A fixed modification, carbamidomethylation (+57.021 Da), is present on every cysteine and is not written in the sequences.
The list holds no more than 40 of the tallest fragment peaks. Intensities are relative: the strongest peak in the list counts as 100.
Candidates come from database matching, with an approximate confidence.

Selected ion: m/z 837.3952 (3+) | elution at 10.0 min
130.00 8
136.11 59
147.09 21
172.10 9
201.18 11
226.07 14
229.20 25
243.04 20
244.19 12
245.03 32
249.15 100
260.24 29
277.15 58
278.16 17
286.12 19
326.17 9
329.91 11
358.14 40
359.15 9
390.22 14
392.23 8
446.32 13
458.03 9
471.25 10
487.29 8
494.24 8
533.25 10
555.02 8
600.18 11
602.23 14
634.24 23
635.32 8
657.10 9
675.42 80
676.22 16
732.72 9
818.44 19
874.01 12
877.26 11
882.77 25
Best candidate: LYLDELEGGGNPGASCKDTSGEIK
Probability correct: 0.90
Mods: only the fixed ones | Mass error: -0.2 ppm | Cleavages seen: 10 of 23 | Neutral mass: 2509.164 Da
Annotated peaks: 136.11 (Y immonium) | 147.09 (y1) | 249.15 (a2) | 260.24 (y2) | 277.15 (b2) | 390.22 (b3) | 446.32 (y4) | 487.29 (b4-H2O) | 533.25 (y5) | 634.24 (y6 or b5) | 675.42 (y13++) | 732.72 (y14++) | 877.26 (y8) | 882.77 (y18++)

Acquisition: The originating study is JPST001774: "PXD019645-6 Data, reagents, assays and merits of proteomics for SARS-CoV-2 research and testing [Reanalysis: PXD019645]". enzyme=trypsin. MS used: Orbitrap Fusion Lumos. Fragment m/z values are accurate only to about 0.5.